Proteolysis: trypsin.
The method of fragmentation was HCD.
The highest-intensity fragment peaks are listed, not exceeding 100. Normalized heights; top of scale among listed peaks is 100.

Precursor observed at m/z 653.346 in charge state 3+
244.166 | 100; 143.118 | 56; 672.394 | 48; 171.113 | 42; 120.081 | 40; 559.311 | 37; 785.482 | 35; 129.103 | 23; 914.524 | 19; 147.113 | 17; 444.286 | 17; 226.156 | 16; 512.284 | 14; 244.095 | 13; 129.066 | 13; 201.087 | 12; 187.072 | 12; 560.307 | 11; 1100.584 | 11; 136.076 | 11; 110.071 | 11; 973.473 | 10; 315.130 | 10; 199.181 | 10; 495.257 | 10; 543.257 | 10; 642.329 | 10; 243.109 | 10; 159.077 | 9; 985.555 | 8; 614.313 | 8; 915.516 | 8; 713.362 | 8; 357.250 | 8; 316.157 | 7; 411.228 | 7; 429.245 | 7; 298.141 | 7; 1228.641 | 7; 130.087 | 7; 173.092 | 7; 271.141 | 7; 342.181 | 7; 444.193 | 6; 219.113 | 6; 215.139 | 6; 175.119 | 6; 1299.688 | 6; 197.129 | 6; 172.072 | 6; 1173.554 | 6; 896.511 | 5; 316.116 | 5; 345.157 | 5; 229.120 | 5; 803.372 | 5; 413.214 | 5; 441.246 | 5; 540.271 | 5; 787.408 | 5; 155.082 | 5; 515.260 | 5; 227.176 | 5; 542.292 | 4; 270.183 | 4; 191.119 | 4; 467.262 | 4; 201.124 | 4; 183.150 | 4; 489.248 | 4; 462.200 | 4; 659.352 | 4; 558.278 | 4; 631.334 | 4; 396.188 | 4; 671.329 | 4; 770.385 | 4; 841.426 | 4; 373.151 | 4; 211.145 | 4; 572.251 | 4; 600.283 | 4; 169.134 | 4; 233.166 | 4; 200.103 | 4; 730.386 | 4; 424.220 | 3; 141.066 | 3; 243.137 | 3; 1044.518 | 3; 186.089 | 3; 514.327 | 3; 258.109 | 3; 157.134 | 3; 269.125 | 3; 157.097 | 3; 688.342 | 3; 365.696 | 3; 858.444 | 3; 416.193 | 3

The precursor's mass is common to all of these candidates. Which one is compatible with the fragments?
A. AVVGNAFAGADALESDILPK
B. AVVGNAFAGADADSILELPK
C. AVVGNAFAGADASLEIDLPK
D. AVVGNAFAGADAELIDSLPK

Answer: D

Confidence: 0.99
Assignments: F immonium (120.081), AG internal (129.066), y1-H2O (129.103), y1-NH3 (130.087), a2 (143.118), y1 (147.113), VG internal (157.097), AD-CO internal (159.077), b2 (171.113), GN internal (172.072), AE-CO internal (173.092), LP-CO internal (183.150), NA internal (186.089), AD internal (187.072), AF-CO internal (191.119), LI-CO internal (199.181), AGA internal (200.103), AE internal (201.087), SL internal (201.124), LP internal (211.145), AF internal (219.113), y2-H2O (226.156), LI internal (227.176), ID internal (229.120), GNA internal (243.109), GAD internal (244.095), y2 (244.166), ADA internal (258.109), b3 (270.183), VGN internal (271.141), AGAD internal (315.130), DAE internal (316.116), VGNA internal (342.181), y3 (357.250), b5-NH3 (424.220), b5 (441.246), y4 (444.286), b6-NH3 (495.257), b6 (512.284), y5 (559.311), b7-NH3 (642.329), b7 (659.352), y6 (672.394), b8-NH3 (713.362), b8 (730.386), b9-NH3 (770.385), y7 (785.482), b9 (787.408), b10-NH3 (841.426), b10 (858.444), y8-H2O (896.511), y8 (914.524), b11 (973.473), y9 (985.555), b12 (1044.518), y10 (1100.584), b13 (1173.554), y12 (1228.641), y13 (1299.688)